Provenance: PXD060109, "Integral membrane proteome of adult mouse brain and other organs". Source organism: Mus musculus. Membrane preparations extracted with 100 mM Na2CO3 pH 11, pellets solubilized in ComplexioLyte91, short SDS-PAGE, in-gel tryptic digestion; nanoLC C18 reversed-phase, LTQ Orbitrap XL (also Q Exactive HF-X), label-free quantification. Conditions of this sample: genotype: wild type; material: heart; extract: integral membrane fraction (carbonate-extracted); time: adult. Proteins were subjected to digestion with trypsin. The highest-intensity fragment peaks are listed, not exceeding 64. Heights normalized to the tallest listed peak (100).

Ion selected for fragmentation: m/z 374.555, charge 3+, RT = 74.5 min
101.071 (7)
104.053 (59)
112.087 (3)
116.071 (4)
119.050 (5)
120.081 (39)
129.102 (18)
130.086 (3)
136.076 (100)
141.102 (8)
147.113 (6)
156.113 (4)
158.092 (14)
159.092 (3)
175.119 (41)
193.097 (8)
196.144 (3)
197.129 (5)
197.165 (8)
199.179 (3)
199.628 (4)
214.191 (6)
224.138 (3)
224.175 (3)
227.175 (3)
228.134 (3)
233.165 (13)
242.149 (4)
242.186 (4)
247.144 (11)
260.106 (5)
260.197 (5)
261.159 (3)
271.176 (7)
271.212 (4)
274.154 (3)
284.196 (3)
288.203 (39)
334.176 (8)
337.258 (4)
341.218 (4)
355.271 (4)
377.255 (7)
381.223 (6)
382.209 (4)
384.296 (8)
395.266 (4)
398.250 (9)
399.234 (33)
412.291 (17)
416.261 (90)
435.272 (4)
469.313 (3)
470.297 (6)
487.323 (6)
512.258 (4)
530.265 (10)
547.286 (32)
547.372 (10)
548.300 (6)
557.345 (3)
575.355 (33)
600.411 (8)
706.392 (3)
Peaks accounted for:
y1+ +R	175.119
y2+ +L	288.203
y3+ +Q	416.261
y4++ +M	274.154
b2+ +KI	242.186
b3+ +L	355.271
b4+ +G	412.291
b5+ +Y	575.355
b6+ +M	706.392
y1-NH3+	158.092
y2-NH3+	271.176
y3-H2O+	398.250
y3-NH3+	399.234
b2-H2O+	224.175
b3-H2O+	337.258
b4-NH3+	395.266
b5-H2O+	557.345
a2+	214.191
a4+	384.296
int. IL-CO	199.179
int. IL	227.175
int. QL	242.149
int. MQ	260.106
int. ILG	284.196
int. LGY	334.176
Imm-Q	101.071
Imm-M	104.053
Imm-R-NH3	112.087
Imm-Y	136.076
Peptide candidates:
1. KILGYMQLR (near certain, 99%)
PTMs: none; Chemical formula: C51H88N14O12S; Theoretical neutral mass: 1120.6427 Da; Share of listed intensity explained: 66%; Stretches of unproven order: K1-I2